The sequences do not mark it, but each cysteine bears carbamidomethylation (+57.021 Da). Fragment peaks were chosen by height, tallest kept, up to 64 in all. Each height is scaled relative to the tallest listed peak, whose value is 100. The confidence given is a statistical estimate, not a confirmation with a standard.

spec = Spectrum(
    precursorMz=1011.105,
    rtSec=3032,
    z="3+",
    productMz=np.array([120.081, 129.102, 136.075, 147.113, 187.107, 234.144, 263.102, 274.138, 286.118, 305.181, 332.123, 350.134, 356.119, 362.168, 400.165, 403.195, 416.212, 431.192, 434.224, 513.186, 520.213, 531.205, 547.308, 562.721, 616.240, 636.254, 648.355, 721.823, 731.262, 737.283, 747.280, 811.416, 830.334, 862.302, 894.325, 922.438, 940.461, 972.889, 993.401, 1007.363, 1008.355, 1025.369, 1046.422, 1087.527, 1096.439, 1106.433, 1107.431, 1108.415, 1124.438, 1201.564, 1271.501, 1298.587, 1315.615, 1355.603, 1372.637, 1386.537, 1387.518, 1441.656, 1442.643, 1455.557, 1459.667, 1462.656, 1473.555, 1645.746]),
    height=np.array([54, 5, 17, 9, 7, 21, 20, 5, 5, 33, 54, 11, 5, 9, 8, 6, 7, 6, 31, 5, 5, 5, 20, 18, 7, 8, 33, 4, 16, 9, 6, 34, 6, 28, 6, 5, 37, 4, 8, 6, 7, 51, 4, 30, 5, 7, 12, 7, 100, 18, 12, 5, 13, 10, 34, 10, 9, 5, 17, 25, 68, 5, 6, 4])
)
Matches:
#1 MPGMNSEDYVFDSVSGNNFEYTLEASK: 80%
#2 PMGMNSEDYVFDSVSGNNFEYTLEASK: 15%
These differ by one swap of neighbours.
Neutral mass: 3030.293 Da
Marked peaks, assuming the first: [(147.113, "y1"), (234.144, "y2"), (305.181, "y3"), (434.224, "y4"), (547.308, "y5"), (648.355, "y6"), (811.416, "y7"), (940.461, "y8"), (1087.527, "y9"), (1201.564, "y10"), (1315.615, "y11"), (1372.637, "y12"), (1459.667, "y13"), (286.118, "b3"), (531.205, "b5"), (747.280, "b7"), (862.302, "b8"), (1025.369, "b9"), (1124.438, "b10"), (1271.501, "b11"), (1386.537, "b12"), (1473.555, "b13"), (129.102, "y1-H2O"), (416.212, "y4-H2O"), (1298.587, "y11-NH3"), (1355.603, "y12-NH3"), (1441.656, "y13-H2O"), (1442.643, "y13-NH3"), (721.823, "y13-NH3²⁺"), (1007.363, "b9-H2O"), (1106.433, "b10-H2O"), (1455.557, "b13-H2O"), (1096.439, "a10"), (187.107, "internal SV"), (263.102, "internal FD"), (274.138, "internal SVS"), (332.123, "internal FDS-H2O"), (350.134, "internal FDS"), (362.168, "internal VFD"), (400.165, "internal PGMN"), (616.240, "internal PGMNSE"), (120.081, "immonium F"), (136.075, "immonium Y")]

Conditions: Species of origin: Homo sapiens. Peptides were produced with trypsin as the protease. For these spectra the fragmentation method was HCD.